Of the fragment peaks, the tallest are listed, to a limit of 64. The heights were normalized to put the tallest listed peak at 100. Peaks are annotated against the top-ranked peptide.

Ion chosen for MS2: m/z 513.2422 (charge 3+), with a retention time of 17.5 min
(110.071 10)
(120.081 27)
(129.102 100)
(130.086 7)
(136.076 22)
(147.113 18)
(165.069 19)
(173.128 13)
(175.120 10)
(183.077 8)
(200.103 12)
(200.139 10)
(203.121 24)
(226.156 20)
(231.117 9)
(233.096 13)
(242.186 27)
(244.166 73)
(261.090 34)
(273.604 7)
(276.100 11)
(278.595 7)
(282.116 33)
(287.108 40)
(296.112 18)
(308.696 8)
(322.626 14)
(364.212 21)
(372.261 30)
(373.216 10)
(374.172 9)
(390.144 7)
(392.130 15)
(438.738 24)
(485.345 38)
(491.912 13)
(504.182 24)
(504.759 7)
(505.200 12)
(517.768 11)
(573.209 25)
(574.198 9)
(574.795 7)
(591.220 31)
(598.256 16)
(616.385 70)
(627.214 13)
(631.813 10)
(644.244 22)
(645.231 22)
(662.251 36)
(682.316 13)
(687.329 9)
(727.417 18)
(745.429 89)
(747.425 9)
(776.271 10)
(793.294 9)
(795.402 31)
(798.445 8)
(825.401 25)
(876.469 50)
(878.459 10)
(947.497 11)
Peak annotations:
147.11: y1 +K
244.17: y2 +P
372.26: y3 +K
485.35: y4 +L
616.39: y5 +M
308.70: y5++
745.43: y6 +E
373.22: y6++
876.47: y7 +M
438.74: y7++
947.50: y8 +A
517.77: y9++ +S
574.80: y10++ +N
631.81: y11++ +N
276.10: b2 +M[+15.9949]Q
390.14: b3 +N
504.18: b4 +N
591.22: b5 +S
662.25: b6 +A
793.29: b7 +M
129.10: y1-H2O
130.09: y1-NH3
226.16: y2-H2O
727.42: y6-H2O
364.21: y6-H2O++
687.33: y12-NH3++
573.21: b5-H2O
574.20: b5-NH3
598.26: b6-CH4SO
644.24: b6-H2O
645.23: b6-NH3
776.27: b7-NH3
491.91: parent-CH4SO+++
233.10: int(ME-CO)
242.19: int(LK)
261.09: int(ME)
374.17: int(EML)
392.13: int(MEM)
Peptide call: M[+15.9949]QNNSAMEMLKPK - near certain
Mods: oxidation on M1; Theoretical neutral mass: 1536.7099 Da; Precursor mass error: -3.3 ppm; Matched intensity: 70%; Bonds covered: 11 of 12; Order not fixed by the main ion series: M1-Q2

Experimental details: Sample organism: Scophthalmus maximus. Conditions of this sample: material: liver lipid droplets; time: 48 hours post-injection; treatment: PBS injection (control). Enzyme: trypsin. Instrument: Q Exactive HF (fragmentation by HCD).